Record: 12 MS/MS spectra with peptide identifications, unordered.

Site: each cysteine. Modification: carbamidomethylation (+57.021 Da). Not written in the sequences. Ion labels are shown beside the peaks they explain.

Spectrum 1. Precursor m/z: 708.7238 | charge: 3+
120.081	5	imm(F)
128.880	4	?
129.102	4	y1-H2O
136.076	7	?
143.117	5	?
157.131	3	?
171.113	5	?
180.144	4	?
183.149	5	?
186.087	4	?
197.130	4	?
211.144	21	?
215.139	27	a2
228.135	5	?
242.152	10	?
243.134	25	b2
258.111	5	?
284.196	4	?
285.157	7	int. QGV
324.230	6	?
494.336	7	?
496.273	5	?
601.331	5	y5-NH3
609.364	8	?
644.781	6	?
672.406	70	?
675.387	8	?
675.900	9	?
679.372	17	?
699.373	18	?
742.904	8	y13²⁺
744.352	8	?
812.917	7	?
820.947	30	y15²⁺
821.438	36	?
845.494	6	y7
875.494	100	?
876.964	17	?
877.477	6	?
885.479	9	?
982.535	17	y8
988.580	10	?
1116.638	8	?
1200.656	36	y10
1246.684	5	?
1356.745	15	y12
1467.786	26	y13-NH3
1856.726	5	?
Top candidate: ELLQGVQGVFAHNLDSLRK 90%
Monoisotopic mass: 2123.1487 Da
Bond coverage: 7 of 18

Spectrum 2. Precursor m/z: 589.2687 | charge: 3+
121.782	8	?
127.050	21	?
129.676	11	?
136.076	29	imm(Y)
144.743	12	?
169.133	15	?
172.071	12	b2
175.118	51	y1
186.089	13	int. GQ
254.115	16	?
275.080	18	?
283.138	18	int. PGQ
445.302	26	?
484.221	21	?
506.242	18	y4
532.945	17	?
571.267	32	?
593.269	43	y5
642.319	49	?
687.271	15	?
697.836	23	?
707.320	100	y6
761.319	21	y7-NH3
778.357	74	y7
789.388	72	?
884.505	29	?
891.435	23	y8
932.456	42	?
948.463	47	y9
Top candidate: GNPGQSNYGLANSAMER 99%
Monoisotopic mass: 1764.7849 Da
Bond coverage: 8 of 16

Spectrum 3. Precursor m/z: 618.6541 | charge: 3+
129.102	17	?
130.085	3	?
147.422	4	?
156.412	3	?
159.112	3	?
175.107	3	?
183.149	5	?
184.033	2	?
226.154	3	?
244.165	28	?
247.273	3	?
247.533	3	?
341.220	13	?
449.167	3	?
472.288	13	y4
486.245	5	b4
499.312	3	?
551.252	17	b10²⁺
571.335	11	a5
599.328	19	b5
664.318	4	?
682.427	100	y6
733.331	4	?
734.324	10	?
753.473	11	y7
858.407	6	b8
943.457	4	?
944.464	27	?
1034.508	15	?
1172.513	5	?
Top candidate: RNSQIGSDNEAPITPVR 90%
Monoisotopic mass: 1852.9391 Da
Bond coverage: 6 of 16

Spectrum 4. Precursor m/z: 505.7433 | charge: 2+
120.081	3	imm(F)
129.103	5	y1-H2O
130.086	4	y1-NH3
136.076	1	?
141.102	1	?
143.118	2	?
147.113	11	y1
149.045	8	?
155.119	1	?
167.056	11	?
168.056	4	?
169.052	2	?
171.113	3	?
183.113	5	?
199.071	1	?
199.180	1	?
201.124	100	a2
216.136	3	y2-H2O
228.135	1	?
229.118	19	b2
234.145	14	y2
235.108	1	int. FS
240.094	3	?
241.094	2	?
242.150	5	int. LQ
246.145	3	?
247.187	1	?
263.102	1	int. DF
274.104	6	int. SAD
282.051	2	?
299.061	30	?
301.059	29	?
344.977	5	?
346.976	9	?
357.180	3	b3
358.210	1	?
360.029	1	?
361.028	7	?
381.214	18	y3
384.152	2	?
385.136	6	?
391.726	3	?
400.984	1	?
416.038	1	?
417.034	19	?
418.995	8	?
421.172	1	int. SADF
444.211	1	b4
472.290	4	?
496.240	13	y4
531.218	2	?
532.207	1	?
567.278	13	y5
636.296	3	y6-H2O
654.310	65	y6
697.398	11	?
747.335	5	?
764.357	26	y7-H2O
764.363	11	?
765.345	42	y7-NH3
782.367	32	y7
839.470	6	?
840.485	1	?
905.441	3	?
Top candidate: DLQSADFSK 99%
Monoisotopic mass: 1009.4716 Da
Bond coverage: 7 of 8

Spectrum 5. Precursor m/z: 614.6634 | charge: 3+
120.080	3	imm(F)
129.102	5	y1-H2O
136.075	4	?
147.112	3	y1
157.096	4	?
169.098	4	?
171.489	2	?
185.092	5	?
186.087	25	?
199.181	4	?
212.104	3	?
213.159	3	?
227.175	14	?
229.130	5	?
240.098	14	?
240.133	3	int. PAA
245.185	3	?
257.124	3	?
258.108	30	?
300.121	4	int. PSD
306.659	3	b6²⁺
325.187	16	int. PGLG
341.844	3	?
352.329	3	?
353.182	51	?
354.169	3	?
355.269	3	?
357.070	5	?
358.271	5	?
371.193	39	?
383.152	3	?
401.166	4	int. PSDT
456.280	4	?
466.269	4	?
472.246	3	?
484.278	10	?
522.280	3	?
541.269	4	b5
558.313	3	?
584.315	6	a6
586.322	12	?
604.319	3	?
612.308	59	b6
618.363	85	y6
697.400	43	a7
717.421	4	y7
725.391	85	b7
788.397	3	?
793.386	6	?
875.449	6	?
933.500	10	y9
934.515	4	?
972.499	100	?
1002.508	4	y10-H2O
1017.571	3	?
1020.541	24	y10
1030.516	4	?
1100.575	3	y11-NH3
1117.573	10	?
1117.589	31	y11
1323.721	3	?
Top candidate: SREPAALPSDTVPGLGFK 90%
Monoisotopic mass: 1840.9683 Da
Bond coverage: 8 of 17

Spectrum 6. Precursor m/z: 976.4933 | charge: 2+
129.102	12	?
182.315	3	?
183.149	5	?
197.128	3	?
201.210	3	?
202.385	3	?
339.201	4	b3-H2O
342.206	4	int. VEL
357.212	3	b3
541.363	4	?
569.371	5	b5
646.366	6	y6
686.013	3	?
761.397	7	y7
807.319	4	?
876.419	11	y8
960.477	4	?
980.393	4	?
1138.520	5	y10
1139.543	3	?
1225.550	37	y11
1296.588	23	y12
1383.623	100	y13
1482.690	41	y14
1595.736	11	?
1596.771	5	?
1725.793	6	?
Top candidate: KVELVSASFDDDVFAGPR 99%
Monoisotopic mass: 1950.9687 Da
Bond coverage: 9 of 17

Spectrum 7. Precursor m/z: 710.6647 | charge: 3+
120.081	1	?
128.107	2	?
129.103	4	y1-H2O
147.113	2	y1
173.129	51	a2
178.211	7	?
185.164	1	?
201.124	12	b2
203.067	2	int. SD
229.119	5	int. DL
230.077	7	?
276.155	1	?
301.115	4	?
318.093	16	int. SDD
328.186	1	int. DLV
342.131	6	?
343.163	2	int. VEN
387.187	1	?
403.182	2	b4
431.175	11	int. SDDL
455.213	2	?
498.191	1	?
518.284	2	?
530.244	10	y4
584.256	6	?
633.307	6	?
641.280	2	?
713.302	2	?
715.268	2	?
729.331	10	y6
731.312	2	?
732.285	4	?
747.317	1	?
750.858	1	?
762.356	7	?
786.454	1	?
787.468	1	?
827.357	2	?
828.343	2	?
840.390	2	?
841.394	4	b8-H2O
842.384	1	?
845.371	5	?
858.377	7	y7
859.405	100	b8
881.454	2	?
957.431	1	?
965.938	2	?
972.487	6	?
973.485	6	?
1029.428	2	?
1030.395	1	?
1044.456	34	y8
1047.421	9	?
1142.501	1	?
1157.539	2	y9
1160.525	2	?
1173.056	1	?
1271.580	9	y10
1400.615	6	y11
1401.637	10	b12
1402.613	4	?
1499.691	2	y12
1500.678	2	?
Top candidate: TVSDDLVENIWEAQHMDK 99%
Monoisotopic mass: 2128.9735 Da
Bond coverage: 11 of 17

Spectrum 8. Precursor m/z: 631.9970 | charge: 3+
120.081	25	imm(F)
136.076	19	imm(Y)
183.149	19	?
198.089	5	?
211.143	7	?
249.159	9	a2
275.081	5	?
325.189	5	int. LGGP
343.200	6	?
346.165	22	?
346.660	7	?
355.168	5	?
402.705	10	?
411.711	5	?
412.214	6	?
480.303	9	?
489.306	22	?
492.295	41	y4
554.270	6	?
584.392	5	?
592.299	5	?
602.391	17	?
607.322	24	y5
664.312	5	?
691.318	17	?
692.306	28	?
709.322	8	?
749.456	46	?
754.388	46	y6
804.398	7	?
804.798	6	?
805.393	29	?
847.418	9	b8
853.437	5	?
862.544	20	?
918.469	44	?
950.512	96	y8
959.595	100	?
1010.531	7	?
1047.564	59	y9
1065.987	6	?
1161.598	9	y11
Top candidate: YLEDVLGGPPVFDGFIR 90%
Monoisotopic mass: 1892.9672 Da
Bond coverage: 6 of 16

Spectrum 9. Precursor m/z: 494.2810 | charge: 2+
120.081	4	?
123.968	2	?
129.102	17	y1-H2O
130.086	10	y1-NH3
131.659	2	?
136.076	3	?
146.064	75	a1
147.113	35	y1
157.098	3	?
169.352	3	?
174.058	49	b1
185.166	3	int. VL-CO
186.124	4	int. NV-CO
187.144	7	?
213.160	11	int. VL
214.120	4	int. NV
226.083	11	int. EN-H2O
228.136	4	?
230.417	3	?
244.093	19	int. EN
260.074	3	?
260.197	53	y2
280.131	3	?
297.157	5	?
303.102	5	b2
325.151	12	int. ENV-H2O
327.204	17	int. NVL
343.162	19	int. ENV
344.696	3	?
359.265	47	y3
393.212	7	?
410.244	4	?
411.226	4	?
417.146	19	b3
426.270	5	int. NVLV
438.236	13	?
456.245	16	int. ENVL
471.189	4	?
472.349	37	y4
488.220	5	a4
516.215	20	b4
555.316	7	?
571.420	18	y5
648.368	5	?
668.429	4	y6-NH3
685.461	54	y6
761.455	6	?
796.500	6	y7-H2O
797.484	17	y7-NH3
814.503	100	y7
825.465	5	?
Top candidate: [Acetyl]-MENVLVLK 99%
Monoisotopic mass: 986.5471 Da
Bond coverage: 7 of 7

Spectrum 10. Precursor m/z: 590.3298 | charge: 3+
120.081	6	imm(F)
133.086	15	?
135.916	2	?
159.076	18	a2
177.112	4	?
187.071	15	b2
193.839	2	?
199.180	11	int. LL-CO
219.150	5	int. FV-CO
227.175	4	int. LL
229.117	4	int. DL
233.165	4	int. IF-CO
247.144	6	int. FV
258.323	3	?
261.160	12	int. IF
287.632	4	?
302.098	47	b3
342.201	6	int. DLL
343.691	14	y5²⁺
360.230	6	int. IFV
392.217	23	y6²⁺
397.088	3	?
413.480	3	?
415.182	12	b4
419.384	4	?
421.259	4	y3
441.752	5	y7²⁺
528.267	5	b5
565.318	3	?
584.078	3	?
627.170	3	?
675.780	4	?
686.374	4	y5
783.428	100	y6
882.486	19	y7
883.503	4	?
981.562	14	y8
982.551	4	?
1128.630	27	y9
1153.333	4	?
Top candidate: DADLLIFVVPHQFVR 99%
Monoisotopic mass: 1767.9672 Da
Bond coverage: 10 of 14

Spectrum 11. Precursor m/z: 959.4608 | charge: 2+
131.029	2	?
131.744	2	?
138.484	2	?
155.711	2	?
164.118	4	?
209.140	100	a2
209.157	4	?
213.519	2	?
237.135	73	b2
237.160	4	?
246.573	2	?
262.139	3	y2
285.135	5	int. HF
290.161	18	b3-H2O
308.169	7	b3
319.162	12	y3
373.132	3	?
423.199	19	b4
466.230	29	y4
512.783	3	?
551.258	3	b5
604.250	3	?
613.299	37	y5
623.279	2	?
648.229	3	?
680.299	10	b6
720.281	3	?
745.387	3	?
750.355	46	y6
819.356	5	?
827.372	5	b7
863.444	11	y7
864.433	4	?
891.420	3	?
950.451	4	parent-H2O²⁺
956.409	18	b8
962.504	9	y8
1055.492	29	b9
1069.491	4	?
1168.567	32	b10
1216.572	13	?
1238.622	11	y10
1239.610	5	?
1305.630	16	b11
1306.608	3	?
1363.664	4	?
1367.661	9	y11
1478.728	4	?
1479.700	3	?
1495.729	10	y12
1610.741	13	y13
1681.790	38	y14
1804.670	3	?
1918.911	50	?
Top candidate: HVADQEFEVIHFFGDK 99%
Monoisotopic mass: 1916.9057 Da
Bond coverage: 13 of 15

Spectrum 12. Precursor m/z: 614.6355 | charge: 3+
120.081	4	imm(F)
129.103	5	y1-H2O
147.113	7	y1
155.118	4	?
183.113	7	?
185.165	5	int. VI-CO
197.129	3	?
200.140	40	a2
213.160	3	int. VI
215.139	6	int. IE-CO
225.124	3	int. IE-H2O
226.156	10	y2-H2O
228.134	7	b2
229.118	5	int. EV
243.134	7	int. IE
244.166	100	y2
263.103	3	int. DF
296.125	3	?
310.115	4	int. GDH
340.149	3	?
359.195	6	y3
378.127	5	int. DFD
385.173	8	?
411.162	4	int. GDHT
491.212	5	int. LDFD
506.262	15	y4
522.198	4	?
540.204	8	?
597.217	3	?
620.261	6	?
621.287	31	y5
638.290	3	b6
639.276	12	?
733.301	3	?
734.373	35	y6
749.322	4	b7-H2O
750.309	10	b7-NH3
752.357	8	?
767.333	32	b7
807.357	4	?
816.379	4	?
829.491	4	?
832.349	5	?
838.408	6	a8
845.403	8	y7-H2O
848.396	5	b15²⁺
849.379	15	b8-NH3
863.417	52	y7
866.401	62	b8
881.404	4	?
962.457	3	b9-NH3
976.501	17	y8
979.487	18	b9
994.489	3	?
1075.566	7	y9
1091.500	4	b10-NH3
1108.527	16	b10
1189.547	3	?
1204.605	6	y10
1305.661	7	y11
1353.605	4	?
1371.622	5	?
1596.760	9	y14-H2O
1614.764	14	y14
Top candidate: NLGDHTEVIELDFDPK 99%
Monoisotopic mass: 1840.8843 Da
Bond coverage: 12 of 15

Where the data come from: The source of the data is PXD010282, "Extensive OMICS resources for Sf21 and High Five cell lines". The study's record names Spodoptera frugiperda and Trichoplusia ni. Proteogenomic resource study building genome assemblies and gene predictions for the insect cell lines Sf21 (Spodoptera frugiperda) and High Five (Trichoplusia ni). Deep proteomes of each cell line were acquired to validate predicted genes; there is no experimental treatment. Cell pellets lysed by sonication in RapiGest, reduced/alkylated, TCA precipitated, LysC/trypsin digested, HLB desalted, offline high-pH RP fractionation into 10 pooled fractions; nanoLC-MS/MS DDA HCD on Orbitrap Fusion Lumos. The digesting enzyme was trypsin. The peak lists were processed by MaxQuant, which moves fragments of known charge to their 1+ m/z.